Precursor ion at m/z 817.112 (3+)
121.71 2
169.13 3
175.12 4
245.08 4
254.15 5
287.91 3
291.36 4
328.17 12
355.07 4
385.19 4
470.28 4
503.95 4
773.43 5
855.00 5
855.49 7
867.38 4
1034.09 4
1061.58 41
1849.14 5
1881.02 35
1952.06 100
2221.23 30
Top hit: MPVGIAGDENAVVTGELGRPLVVR 90%
Mods: none
Elemental formula: C106H181N31O33S
Bond coverage: 8 of 23
From protein: Hemolin (LOC113507179, A0A7E5WY89)
Measured neutral mass: 2448.314 Da
Assigned peaks:
y1 175.12
y16²⁺ 855.00
y18 1881.02
y19 1952.06
y21²⁺ 1061.58
y22 2221.23
y23³⁺ 773.43
b3 328.17
b4 385.19
internal-DE 245.08
internal-PVG 254.15

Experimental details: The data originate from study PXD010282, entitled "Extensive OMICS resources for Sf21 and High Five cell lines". The study covers Spodoptera frugiperda and Trichoplusia ni. Conditions of this sample: strain: High Five; material: cells; extract: tryptic peptides, high pH reversed-phase prefractionated; method: MaxQuant Andromeda peak list, HCD FTMS. Digestion of the proteins employed trypsin. The software merged each recognised isotope cluster into one peak at charge 1.